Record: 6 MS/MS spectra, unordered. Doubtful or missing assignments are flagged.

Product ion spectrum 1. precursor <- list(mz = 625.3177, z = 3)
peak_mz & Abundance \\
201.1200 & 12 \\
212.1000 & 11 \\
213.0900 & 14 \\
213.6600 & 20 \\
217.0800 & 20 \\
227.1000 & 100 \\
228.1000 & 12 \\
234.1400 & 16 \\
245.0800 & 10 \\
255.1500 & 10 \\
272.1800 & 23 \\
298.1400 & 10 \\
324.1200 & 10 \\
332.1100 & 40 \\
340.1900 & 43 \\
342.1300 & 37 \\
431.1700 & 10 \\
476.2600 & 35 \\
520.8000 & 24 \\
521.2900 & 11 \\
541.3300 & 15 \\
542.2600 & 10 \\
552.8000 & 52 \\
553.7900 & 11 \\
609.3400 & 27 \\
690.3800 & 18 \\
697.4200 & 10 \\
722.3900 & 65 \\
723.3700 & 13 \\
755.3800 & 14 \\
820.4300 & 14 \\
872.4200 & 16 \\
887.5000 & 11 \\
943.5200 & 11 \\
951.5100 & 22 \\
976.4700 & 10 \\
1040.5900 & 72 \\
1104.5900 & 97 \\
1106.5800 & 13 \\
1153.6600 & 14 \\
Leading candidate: VSEDPELPYM[Oxidation]RPPLSK - moderate; else VSEDPELP[Oxidation]YMRPPLSK - very weak
Observed mass: 1872.931 Da
Marked peaks, assuming the first: b3-18 (298.1400), EDP-18 internal (324.1200), SED internal (332.1100), PEL internal (340.1900), EDP internal (342.1300), b4 (431.1700), y9-64(2+) (520.8000), y5 (541.3300), y9(2+) (552.8000), y10(2+) (609.3400), y12(2+) (722.3900), y9-64 (1040.5900), y9 (1104.5900)

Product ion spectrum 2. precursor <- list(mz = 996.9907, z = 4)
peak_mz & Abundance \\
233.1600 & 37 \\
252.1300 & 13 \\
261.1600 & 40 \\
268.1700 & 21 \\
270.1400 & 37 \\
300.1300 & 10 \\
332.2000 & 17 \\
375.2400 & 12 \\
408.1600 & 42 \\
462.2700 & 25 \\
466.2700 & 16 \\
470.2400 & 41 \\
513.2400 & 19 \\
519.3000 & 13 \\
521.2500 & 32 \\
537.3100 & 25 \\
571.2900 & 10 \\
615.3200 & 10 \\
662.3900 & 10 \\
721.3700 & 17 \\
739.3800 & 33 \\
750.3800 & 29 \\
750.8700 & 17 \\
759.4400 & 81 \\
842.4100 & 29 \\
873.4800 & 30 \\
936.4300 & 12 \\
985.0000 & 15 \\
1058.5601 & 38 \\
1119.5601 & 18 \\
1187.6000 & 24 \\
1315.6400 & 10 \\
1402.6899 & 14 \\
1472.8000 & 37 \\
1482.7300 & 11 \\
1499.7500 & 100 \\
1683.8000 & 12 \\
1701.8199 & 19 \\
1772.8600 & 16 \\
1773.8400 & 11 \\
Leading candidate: LFATEATSDWLNANNVPATPVAW[Oxidation]PSQEGQNPSLSSIR - very weak
Observed mass: 3983.934 Da
Marked peaks: b2 (261.1600), NAN internal (300.1300), b3 (332.2000), y3 (375.2400), y4 (462.2700), PATPV internal (466.2700), PVAW[Oxidation] internal (470.2400), b6-18 (615.3200), y6 (662.3900), y14(2+) (750.3800), y7 (759.4400), y15-18(2+) (842.4100), y8 (873.4800), b9 (936.4300), y18(2+) (985.0000), y10 (1058.5601), y21(2+) (1119.5601), y11 (1187.6000), y12 (1315.6400), y13 (1402.6899), y14-17 (1482.7300), y14 (1499.7500), y15-18 (1683.8000), y15 (1701.8199), y16 (1772.8600)

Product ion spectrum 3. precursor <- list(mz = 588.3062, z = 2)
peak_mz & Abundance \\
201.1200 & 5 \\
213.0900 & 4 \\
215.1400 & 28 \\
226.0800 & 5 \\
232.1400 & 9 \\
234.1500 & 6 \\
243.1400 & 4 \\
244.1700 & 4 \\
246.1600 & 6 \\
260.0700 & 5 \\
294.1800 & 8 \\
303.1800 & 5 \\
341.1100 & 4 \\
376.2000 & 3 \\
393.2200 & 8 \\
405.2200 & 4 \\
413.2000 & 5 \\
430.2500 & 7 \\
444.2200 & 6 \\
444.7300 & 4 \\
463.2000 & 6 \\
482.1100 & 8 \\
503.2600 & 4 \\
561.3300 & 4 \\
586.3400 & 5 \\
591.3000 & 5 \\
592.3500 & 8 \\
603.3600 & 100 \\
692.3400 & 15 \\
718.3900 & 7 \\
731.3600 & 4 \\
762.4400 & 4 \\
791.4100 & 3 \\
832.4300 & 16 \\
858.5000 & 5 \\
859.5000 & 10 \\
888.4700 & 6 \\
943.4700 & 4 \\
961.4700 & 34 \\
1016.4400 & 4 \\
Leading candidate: LSSPVTFPDGR - strong
Intensity explained: 14%
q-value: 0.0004
Observed mass: 1174.598 Da
Marked peaks: b2 (201.1200), y2 (232.1400), y4 (444.2200), y8(2+) (444.7300), y5 (591.3000), y6 (692.3400), y7 (791.4100), y8 (888.4700)

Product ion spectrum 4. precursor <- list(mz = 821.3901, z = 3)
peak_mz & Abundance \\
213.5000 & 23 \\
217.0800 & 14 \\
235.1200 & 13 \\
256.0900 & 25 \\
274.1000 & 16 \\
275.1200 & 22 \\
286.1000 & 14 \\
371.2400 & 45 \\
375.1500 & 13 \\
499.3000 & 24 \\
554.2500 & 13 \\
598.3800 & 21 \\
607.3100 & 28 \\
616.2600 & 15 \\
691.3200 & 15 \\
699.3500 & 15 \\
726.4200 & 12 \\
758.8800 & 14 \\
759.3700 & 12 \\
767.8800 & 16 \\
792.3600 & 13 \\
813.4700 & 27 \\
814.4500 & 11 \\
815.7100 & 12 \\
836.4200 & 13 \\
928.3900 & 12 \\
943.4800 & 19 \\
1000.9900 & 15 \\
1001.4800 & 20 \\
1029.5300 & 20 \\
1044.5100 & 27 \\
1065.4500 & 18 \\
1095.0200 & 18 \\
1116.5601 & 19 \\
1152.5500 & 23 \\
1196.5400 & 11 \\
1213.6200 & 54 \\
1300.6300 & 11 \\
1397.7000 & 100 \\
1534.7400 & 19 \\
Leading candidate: ASDTSDTLHHPSPSSESQVQPVR - very strong
Intensity explained: 80%
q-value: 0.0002
Observed mass: 2461.148 Da
Marked peaks: DT internal (217.0800), HP internal (235.1200), b3-18 (256.0900), b3 (274.1000), y3 (371.2400), b4 (375.1500), y4 (499.3000), y11(2+) (607.3100), b12-18(2+) (616.2600), y13(2+) (699.3500), y6 (726.4200), y14-18(2+) (758.8800), y14-17(2+) (759.3700), y14(2+) (767.8800), y7 (813.4700), p-17(3+) (815.7100), y15(2+) (836.4200), b9 (928.3900), y17(2+) (943.4800), y18(2+) (1000.9900), y9 (1029.5300), y19(2+) (1044.5100), b10 (1065.4500), y20(2+) (1095.0200), y10 (1116.5601), y21(2+) (1152.5500), y11 (1213.6200), y12 (1300.6300), y13 (1397.7000), y14 (1534.7400)

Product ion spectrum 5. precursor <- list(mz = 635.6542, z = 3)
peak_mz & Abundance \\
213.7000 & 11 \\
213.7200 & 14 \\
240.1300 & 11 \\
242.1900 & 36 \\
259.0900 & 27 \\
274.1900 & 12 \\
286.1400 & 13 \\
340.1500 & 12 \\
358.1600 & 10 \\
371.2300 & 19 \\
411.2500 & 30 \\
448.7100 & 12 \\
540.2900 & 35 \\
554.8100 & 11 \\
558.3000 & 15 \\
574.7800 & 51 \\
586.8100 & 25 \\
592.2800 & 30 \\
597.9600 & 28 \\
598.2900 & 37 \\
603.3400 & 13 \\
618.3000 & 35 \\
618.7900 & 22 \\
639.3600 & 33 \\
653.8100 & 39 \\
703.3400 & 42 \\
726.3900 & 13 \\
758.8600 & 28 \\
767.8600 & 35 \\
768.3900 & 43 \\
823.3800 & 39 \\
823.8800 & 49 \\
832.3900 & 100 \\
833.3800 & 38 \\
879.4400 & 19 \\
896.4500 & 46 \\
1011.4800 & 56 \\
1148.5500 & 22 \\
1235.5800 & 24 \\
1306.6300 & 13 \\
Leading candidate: LKEEVASHDQEVEHVR - very strong
Intensity explained: 78%
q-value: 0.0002
Observed mass: 1903.941 Da
Marked peaks: b2 (242.1900), y2 (274.1900), EEV-18 internal (340.1500), EEV internal (358.1600), b3 (371.2300), y3 (411.2500), y4 (540.2900), y9(2+) (574.7800), y15(3+) (597.9600), y15(3+) 13C (598.2900), y10(2+) (618.3000), y5 (639.3600), y11(2+) (653.8100), y12(2+) (703.3400), y13-18(2+) (758.8600), y13(2+) (767.8600), y6 (768.3900), y14-18(2+) (823.3800), y14-17(2+) (823.8800), y14(2+) (832.3900), y7-17 (879.4400), y7 (896.4500), y8 (1011.4800), y9 (1148.5500), y10 (1235.5800), y11 (1306.6300)

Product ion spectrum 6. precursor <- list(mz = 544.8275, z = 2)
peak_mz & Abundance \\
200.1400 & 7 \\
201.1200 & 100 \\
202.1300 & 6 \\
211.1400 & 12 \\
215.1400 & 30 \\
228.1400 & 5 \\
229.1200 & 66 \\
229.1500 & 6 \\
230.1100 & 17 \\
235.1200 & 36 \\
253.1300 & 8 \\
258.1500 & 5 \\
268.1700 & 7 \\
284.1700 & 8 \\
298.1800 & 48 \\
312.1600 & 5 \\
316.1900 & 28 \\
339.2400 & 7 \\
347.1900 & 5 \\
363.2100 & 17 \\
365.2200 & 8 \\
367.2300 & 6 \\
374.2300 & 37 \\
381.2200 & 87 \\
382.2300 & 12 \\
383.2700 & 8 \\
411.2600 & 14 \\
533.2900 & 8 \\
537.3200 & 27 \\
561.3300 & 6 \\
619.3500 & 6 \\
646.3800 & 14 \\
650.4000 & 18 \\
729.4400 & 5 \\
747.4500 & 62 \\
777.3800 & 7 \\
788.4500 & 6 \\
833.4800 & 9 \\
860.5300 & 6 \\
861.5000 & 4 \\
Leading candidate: DILPLGVPHK - very strong
Intensity explained: 58%
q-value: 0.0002
Observed mass: 1087.640 Da
Marked peaks: a2 (201.1200), b2 (229.1200), PH internal (235.1200), y2 (284.1700), y7(2+) (374.2300), y3 (381.2200), y5 (537.3200), y6 (650.4000), y7 (747.4500), y8 (860.5300)

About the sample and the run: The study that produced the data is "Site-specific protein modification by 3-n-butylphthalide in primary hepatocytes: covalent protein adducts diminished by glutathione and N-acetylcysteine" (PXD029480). Organism: Rattus norvegicus. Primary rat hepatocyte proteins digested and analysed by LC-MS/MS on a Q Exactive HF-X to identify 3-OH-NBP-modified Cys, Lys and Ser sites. The digesting enzyme was trypsin. These spectra were measured on Q Exactive HF-X.